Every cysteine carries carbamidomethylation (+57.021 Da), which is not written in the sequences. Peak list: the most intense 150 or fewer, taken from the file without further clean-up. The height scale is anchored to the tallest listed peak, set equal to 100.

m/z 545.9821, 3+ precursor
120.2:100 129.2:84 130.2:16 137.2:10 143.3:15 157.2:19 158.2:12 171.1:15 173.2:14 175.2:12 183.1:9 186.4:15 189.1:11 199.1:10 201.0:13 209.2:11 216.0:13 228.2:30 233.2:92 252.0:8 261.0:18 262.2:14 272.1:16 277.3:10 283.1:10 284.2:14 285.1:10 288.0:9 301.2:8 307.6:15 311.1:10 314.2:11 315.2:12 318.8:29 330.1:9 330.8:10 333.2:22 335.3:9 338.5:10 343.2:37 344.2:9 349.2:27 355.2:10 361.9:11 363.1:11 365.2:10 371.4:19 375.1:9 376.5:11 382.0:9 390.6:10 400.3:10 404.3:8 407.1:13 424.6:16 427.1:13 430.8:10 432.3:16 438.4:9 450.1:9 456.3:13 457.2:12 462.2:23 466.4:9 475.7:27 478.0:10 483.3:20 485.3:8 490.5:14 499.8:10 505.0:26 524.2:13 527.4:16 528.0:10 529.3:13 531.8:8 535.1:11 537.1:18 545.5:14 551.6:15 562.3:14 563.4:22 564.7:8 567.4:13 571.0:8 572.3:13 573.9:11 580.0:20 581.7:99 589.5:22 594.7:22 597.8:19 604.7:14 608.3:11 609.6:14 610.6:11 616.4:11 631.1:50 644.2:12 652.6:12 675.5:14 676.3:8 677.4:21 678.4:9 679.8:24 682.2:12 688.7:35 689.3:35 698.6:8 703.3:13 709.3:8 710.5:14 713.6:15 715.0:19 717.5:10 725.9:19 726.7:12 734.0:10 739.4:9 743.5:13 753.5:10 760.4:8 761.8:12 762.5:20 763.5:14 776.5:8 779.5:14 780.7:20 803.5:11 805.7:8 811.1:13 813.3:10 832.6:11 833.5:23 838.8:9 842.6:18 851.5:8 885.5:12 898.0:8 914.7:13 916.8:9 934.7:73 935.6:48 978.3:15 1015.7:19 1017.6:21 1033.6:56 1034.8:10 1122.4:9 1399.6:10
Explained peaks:
- y3 +TTK, 349.2
- y4 +L, 462.2
- y5 +T, 563.4
- y6 +N, 677.4
- y7 +V, 776.5
- y8 +G, 833.5
- y9 +T, 934.7
- y10 +V, 1033.6
- y11 2+ +K, 581.7
- y12 2+ +V, 631.1
- y13 2+ +D, 688.7
- b7, 803.5
- b8 2+ +G, 430.8
- y1-H2O, 129.2
- a2, 233.2
- Imm-F, 120.2
- y6 isotope, 678.4
- y9 isotope, 935.6
Top candidate: LFDVKVTGVNTLTTK
Posterior probability: 0.99
Bond coverage: 11 of 14
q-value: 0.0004
Source protein: Large ribosomal subunit protein uL23 (rplW, A9W4Q3)
Protein positions: 49-63
Taxon: Methylorubrum extorquens

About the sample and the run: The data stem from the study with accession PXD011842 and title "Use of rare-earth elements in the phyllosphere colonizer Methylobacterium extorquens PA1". The sample comes from Methylorubrum extorquens PA1. Experimental condition: strain: PA1; material: bacterial cells. Protease for the digest: trypsin. How were the spectra acquired? On Orbitrap Fusion, using HCD. Fragment m/z values are accurate only to about 0.5.